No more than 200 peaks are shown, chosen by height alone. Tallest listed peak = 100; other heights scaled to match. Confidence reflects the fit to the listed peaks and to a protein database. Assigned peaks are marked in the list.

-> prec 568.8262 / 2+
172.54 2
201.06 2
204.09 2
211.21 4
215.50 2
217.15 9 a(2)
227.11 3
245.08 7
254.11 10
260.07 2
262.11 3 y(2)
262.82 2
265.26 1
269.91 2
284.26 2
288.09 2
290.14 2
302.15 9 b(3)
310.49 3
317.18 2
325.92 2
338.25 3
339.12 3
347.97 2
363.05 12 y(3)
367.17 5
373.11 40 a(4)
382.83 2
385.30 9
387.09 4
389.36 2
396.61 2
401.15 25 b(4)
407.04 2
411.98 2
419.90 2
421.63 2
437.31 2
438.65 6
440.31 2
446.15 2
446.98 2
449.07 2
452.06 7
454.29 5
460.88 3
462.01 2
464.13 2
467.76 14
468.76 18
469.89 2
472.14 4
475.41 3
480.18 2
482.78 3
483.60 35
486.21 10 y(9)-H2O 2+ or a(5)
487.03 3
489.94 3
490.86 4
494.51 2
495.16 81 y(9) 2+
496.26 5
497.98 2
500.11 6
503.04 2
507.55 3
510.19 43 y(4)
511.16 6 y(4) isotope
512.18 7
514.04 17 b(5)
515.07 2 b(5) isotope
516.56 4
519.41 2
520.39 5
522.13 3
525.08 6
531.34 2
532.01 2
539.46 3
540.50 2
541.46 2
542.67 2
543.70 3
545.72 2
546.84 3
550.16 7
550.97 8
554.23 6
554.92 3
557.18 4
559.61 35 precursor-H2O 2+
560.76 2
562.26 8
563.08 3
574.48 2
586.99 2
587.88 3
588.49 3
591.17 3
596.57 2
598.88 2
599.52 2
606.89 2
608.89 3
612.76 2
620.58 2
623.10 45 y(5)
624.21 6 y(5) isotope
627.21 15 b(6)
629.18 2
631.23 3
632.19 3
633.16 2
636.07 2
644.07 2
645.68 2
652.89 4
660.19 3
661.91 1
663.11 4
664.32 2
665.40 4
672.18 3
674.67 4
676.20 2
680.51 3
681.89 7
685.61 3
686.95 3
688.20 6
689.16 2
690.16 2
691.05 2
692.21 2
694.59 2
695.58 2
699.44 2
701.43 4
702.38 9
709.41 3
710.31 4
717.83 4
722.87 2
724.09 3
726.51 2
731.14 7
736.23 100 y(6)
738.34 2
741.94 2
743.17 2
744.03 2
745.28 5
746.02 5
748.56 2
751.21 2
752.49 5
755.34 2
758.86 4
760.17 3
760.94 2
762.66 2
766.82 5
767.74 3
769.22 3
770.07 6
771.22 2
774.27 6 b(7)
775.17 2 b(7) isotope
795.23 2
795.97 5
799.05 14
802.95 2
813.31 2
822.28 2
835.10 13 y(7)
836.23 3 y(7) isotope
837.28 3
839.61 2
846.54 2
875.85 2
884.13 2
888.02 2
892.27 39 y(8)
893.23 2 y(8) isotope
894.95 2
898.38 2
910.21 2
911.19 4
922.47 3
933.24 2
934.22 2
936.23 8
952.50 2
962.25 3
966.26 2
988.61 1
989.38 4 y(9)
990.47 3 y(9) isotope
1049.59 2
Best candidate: FPGVLLFTSR, firm
Elemental formula: C55H85N13O13
Matched intensity: 47%
Bonds covered: 8 of 9
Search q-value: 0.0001
Stretches of unproven order: S9-R10

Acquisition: Protease: trypsin. How were the spectra acquired? On Orbitrap Fusion Lumos, using CID. Fragments were measured at unit resolution, so match them within 0.5 m/z.